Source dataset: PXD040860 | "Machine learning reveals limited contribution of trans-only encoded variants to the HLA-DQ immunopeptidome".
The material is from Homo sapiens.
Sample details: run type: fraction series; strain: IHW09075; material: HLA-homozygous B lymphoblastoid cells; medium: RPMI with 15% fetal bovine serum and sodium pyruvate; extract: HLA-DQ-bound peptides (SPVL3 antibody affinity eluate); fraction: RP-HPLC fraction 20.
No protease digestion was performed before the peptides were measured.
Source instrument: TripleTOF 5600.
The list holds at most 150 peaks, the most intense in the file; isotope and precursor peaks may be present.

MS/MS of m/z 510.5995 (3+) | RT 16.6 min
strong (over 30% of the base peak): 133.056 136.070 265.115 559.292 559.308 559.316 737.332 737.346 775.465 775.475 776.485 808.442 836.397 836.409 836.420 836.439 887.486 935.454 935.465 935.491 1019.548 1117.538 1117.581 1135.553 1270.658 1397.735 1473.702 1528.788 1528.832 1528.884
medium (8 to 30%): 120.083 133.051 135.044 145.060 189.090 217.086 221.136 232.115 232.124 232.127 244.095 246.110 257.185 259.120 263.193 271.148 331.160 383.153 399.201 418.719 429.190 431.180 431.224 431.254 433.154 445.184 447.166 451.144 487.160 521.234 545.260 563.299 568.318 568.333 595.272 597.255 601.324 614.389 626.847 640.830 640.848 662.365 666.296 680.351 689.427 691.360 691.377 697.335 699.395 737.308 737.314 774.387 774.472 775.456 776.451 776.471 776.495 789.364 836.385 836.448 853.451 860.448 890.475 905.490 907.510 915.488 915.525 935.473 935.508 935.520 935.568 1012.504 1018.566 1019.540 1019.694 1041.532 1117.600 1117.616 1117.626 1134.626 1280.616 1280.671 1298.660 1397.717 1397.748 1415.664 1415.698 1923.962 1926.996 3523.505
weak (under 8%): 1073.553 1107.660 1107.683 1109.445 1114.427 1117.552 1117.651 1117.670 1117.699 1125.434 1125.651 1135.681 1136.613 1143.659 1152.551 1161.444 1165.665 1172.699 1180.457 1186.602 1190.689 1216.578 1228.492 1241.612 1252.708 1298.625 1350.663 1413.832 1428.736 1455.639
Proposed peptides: {"RHQDEAVVLSYVN": "high, 99%"}
Chemical formula: C66H104N20O22; Monoisotopic mass: 1528.7634 Da; Share of listed intensity explained: 17%; Bond coverage: 7 of 12; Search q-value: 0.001; Order not fixed by the main ion series: R1-E5, L9-S10
Labelled peaks: 133.056 [y1], 232.127 [y2], 418.719 [b7²⁺], 559.292 [b10-H2O²⁺], 568.318 [b10²⁺], 640.830 [b11-H2O²⁺], 666.296 [b5], 737.332 [b6], 775.456 [y7-H2O], 776.451 [y7-H2O isotope], 836.397 [b7], 935.473 [b8], 1117.581 [b10-H2O], 1135.553 [b10], 1270.658 [a11], 1280.616 [b11-H2O], 1298.660 [b11], 1397.717 [b12]